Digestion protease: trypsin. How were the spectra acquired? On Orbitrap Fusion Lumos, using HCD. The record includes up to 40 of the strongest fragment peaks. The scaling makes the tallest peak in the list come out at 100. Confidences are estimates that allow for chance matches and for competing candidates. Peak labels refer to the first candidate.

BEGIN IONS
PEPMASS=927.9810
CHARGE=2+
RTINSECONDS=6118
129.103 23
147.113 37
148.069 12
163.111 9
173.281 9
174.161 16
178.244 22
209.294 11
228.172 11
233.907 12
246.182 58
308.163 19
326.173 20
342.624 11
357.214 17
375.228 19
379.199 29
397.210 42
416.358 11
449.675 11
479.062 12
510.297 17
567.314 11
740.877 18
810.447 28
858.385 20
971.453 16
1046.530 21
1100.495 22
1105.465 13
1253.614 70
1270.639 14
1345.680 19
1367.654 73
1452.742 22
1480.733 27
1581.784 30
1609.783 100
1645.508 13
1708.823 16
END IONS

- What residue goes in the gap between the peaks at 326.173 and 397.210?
  Spacing 71.037 -> alanine (A), residue mass 71.037.

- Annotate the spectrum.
  y1 +K at 147.113, y2 +V at 246.182, y3 +E at 375.228, y13 at 1345.680, b3 +[Gln->pyro-Glu]-QLT at 326.173, b4 +A at 397.210, b5 +L at 510.297, b6 +G at 567.314, b8 +SR at 810.447, b13 at 1253.614, b14 +N at 1367.654, b15 +L at 1480.733, b15++ at 740.877, b16 +E at 1609.783, b17 +V at 1708.823, y1-H2O at 129.103, y2-H2O at 228.172, y3-H2O at 357.214, y12-H2O at 1270.639, b3-H2O at 308.163, b4-H2O at 379.199, a15 at 1452.742, a16 at 1581.784

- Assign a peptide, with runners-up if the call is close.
  [Gln->pyro-Glu]-QLTALGSRPSGSDNLEVK, very high, 99%

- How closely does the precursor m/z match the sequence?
  m/z calculated: 927.9814. Resulting error: -0.5 ppm.

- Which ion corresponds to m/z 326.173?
  The peak at m/z 326.173 is the ion b3, which here means the first 3 residues (QLT), charge 1+.

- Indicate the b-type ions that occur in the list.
  b3, b4, b5, b6, b8, b13, b14, b15, b16 and b17.